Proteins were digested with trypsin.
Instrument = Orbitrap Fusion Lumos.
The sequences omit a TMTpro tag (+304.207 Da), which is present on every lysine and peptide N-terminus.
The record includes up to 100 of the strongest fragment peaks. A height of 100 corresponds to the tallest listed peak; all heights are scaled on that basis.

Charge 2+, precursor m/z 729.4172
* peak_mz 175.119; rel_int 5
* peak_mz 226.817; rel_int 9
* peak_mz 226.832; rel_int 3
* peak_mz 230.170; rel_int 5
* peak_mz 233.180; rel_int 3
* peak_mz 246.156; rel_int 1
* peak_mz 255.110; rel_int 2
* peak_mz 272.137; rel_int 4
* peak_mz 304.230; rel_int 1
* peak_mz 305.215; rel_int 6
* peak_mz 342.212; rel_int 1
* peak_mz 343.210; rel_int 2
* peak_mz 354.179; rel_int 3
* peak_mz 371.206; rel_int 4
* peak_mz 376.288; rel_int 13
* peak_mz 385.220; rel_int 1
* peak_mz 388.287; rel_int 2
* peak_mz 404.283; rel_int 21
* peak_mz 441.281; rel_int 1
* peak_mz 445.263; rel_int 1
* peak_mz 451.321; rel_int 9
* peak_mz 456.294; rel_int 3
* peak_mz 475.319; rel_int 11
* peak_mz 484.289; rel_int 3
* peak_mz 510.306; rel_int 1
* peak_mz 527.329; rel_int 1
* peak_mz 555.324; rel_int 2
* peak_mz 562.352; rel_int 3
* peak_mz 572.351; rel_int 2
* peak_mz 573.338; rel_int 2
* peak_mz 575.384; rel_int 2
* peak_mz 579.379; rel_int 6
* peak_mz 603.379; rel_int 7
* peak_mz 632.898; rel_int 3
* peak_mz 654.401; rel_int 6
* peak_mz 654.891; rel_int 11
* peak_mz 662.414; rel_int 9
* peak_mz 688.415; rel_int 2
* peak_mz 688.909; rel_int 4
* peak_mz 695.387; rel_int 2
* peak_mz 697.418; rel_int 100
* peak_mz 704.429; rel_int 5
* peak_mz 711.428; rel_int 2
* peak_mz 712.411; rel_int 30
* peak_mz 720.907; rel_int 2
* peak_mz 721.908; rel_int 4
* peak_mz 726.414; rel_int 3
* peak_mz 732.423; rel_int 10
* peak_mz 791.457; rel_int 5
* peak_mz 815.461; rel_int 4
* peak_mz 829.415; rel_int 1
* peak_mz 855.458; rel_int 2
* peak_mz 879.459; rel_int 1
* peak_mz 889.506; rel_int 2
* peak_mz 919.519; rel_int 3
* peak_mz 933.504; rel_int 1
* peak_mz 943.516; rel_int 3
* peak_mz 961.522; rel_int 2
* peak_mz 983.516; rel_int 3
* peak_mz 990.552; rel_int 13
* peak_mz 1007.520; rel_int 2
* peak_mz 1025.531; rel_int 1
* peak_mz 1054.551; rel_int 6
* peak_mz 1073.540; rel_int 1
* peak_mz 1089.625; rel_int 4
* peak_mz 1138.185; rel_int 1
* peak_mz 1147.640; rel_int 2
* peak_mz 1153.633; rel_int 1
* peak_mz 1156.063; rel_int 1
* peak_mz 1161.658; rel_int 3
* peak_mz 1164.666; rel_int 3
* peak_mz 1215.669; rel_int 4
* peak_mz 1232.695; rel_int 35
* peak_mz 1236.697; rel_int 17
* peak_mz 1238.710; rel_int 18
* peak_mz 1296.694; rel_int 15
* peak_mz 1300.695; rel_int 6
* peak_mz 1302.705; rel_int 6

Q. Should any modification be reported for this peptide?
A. Yes. Present: oxidation on M5.

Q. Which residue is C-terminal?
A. Lysine [K].

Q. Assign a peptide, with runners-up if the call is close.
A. VAQEM(ox)QK - 99%

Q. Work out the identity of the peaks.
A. 305.215 [cleaved tag], 376.288 [a1], 404.283 [b1], 451.321 [y1], 475.319 [b2], 562.352 [y2-NH3], 575.384 [a3], 579.379 [y2], 603.379 [b3], 662.414 [y3-CH4SO], 697.418 [precursor-CH4SO++], 704.429 [a4], 720.907 [precursor-NH3++], 726.414 [y3], 732.423 [b4], 791.457 [y4-CH4SO], 815.461 [b5-CH4SO], 855.458 [y4], 879.459 [b5], 919.519 [y5-CH4SO], 943.516 [b6-CH4SO], 983.516 [y5], 990.552 [y6-CH4SO], 1007.520 [b6], 1054.551 [y6]